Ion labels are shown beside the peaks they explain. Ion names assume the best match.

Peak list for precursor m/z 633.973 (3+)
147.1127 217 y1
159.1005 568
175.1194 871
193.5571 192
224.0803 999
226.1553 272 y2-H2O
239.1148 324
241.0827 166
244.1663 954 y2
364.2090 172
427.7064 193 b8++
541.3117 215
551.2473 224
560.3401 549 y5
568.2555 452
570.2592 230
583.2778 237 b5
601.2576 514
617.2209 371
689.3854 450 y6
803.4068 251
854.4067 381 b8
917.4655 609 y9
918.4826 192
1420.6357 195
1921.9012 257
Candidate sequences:
1) TKTHDVGDEGGNESTKPK | very likely
Molecular formula: C77H126N24O32 | Theoretical neutral mass: 1898.8970 Da | Backbone bonds with an ion: 7 of 17 | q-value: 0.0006 | Organism: Saccharomyces cerevisiae

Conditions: Organisms in this study: Chlamydomonas reinhardtii and Saccharomyces cerevisiae. Conditions of this sample: material: cell lysate; medium: full medium with 2% glucose; extract: GFP-Trap co-immunoprecipitation, on-bead tryptic digest. The proteins underwent trypsin digestion. Instrument | Q Exactive HF. Charge deconvolution was applied to those fragments whose charge was readable.